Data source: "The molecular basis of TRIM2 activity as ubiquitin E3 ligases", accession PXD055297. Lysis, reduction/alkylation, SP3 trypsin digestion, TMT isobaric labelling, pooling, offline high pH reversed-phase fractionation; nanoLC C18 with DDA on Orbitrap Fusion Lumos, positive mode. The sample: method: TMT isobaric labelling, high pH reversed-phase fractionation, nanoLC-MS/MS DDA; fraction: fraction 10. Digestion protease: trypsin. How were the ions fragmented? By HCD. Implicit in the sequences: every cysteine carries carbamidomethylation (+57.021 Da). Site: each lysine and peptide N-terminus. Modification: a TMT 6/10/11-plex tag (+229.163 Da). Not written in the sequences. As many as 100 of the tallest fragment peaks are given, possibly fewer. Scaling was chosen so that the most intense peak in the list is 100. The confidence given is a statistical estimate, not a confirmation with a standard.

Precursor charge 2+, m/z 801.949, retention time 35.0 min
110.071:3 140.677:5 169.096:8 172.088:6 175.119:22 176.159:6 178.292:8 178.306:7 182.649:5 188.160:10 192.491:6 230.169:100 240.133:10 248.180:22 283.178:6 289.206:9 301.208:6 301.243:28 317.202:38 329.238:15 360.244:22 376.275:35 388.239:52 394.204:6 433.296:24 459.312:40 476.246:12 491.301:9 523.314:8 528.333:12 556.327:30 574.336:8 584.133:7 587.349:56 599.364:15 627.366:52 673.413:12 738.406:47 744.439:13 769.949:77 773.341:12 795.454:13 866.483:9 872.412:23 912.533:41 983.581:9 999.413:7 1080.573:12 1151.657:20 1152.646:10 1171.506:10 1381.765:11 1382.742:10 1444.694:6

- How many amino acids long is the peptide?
  12 residues in total.

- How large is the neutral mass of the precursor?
  Neutral mass = 2 × (m/z − 1.00728) = 1601.883 Da.

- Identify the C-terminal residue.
  That is lysine (K).

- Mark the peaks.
  tag ion at 230.17; int. APA at 240.13; a1 at 289.21; b1 at 317.20; a2 at 360.24; y1 at 376.28; b2 at 388.24; y2-CH4SO at 459.31; y2 at 523.31; a4 at 528.33; b4 at 556.33; y3-CH4SO at 574.34; b5 at 627.37; y5-CH4SO at 744.44; precursor-CH4SO²⁺ at 769.95; b7 at 795.45; y7-CH4SO at 912.53; y10-CH4SO at 1151.66

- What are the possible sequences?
  SAPAAPAAVDM(+15.99)K 99%

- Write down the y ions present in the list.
  y1 and y2.

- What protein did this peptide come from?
  5'-nucleotidase domain-containing protein 3 (Nt5dc3, Q3UHB1, Mus musculus), residues 41 to 52.

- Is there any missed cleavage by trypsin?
  There are none.

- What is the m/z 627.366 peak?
  Peak m/z 627.366 -> b5: the first 5 residues (SAPAA), charge 1+.